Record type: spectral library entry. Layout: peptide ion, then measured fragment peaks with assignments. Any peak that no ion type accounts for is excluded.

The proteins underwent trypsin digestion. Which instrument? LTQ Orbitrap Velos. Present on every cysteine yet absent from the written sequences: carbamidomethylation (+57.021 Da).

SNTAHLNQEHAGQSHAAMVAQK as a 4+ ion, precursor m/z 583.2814
110.071:100 "H immonium"
129.102:74 "y(1)-18"
130.086:27 "y(1)-17"
147.113:57 "y(1)"
202.082:48 "b(2)"
209.103:16 "int(AH)"
257.160:16 "y(2)-18"
258.142:23 "y(2)-17"
275.170:17 "y(2)"
285.115:15 "b(3)-18"
303.129:19 "b(3)"
346.208:26 "y(3)"
445.269:18 "y(4)"
538.240:43 "b(15)^3"
561.927:29 "b(16)^3"
566.754:23 "b(10)^2"
576.320:20 "y(5)"
585.601:83 "b(17)^3"
629.286:26 "b(18)^3"
647.358:22 "y(6)"
652.983:36 "y(18)^3"
668.333:20 "y(13)^2"
694.821:16 "b(13)^2"
718.385:38 "y(7)"
729.326:17 "b(14)-18^2"
Conf.: 0.99

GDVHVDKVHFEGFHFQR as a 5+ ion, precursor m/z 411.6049
110.071:100 "H immonium"
120.080:39 "F immonium"
145.060:13 "a(2)"
173.055:10 "b(2)"
175.119:19 "y(1)"
209.139:20 "int(VH-28)"
237.134:39 "int(VH)"
244.129:6 "a(3)"
285.131:6 "int(HF)"
294.156:20 "y(4)^2"
303.176:17 "y(2)"
352.160:15 "int(DVH)"
396.198:12 "y(6)^2"
402.191:28 "y(9)^3"
435.213:5 "y(10)^3"
450.244:46 "y(3)"
460.718:10 "y(7)^2"
477.916:9 "y(11)^3"
480.255:10 "int(HVDK)"
516.252:14 "y(12)^3"
516.588:18 "y(12)^3 iso1"
534.255:36 "y(8)^2"
549.278:30 "y(13)^3"
587.302:16 "y(4)"
594.963:22 "y(14)^3"
602.783:31 "y(9)^2"
652.312:9 "y(10)^2"
773.882:11 "y(12)^2"
791.390:17 "y(6)"
920.438:10 "y(7)"
1067.509:10 "y(8)"
Conf.: 0.99

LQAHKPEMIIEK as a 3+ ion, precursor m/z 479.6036
102.054:10 "E immonium"
110.071:85 "H immonium"
129.102:100 "y(1)-18"
130.086:51 "y(1)-17"
147.112:60 "y(1)"
225.123:17 "b(2)-17"
242.149:30 "b(2)"
258.144:47 "y(2)-18"
276.155:36 "y(2)"
337.194:16 "int(AHK)"
358.143:41 "int(PEM)"
389.238:29 "y(3)"
430.233:15 "y(7)^2"
459.240:7 "b(8)-18^2"
468.242:8 "b(8)^2"
471.226:39 "int(PEMI)"
502.318:14 "y(4)"
562.802:8 "y(9)^2"
633.366:14 "y(5)"
653.849:7 "y(11)-17^2"
762.402:8 "y(6)"
841.445:9 "y(7)-18"
859.456:84 "y(7)"
918.444:11 "b(8)-17"
935.462:8 "b(8)"
987.552:20 "y(8)"
1048.557:7 "b(9)"
Conf.: 0.99